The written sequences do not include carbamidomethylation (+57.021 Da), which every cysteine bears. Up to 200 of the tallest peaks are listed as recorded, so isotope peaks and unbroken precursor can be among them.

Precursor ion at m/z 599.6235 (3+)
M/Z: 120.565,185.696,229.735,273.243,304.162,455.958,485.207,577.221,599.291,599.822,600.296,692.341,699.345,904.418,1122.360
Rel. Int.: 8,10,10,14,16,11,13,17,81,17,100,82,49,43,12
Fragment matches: y(2) 304.16, y(6) 692.34, y(8) 904.42, b(7) 699.35
Best hit: SSAARPEPPPDPAGYER
Match confidence: probable
PTMs: none; Elemental formula: C77H117N23O27; Backbone bonds with an ion: 4 of 16; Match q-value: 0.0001; Measured neutral mass: 1795.849 Da; Residues whose order the peaks leave open: S1-E7, P10-D11, P12-Y15, E16-R17

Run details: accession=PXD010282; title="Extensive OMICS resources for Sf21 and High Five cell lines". Species listed for the study: Spodoptera frugiperda and Trichoplusia ni. Experimental condition: strain: High Five; material: cells; extract: tryptic peptides, high pH reversed-phase prefractionated; method: MaxQuant Andromeda peak list, HCD FTMS. enzyme=trypsin. Fragments with a clear isotope pattern were recalculated as singly charged ions.